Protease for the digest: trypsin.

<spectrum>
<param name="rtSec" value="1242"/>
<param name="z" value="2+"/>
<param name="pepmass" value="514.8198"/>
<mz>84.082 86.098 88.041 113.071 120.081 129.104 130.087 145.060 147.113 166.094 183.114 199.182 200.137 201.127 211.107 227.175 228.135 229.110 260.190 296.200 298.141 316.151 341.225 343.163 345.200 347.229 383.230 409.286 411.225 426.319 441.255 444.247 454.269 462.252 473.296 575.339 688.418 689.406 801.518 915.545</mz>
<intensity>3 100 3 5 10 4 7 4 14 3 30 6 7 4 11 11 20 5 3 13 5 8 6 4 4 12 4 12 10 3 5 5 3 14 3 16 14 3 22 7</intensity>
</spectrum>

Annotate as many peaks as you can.
y1	147.113
y2	260.190
y3	347.229
y4	462.252
y5	575.339
y6	688.418
y7	801.518
y8	915.545
b2	228.135
b3	341.225
y1-H2O	129.104
y1-NH3	130.087
y4-H2O	444.247
b2-NH3	211.107
a2	200.137
SI-H2O internal	183.114
LI-CO internal	199.182
SI internal	201.127
LI internal	227.175
IDS-H2O internal	298.141
IDS internal	316.151
imm K-NH3	84.082
imm L/I	86.098
imm D	88.041

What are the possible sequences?
LNLIIDSIK (99%)

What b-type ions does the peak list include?
b2 and b3.

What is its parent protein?
Enolase (LOC552678, A0A7M7SRI2), residues 225 to 233.

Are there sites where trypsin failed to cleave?
No missed cleavages.